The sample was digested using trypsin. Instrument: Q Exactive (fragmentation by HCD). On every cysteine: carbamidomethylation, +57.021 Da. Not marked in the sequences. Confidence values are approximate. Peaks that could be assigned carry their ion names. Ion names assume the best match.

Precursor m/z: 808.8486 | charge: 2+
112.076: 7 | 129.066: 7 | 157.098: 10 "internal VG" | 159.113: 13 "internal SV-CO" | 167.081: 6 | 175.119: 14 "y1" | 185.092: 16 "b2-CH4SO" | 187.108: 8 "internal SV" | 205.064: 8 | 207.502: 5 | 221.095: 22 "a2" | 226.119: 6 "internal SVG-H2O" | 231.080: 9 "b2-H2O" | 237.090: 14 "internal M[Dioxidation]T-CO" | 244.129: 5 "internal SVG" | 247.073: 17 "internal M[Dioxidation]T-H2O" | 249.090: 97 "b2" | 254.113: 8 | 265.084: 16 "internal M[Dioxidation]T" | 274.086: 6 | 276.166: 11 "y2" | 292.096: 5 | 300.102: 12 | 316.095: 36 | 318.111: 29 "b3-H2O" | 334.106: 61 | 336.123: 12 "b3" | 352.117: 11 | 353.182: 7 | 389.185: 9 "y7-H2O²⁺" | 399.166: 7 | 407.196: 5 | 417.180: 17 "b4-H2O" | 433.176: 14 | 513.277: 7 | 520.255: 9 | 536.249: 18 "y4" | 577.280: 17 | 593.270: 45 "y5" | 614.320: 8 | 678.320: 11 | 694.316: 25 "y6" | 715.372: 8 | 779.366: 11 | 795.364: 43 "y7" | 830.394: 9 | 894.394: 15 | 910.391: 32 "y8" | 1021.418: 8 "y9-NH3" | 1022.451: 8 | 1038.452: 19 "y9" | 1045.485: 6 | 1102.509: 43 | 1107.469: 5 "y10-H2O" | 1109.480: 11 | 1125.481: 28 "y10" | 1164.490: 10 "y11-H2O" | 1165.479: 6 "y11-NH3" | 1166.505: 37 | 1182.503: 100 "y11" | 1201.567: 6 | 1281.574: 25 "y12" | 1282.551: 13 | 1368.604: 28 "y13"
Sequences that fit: {"M[Oxidation]TSVGSQDTTGPM[Dioxidation]TR": "strong, 90%"}
PTMs: oxidation on M1 and dioxidation on M13
Chemical formula: C61H105N19O28S2
Calculated mass: 1615.6818 Da
Share of listed intensity explained: 63%
Measured neutral mass: 1615.683 Da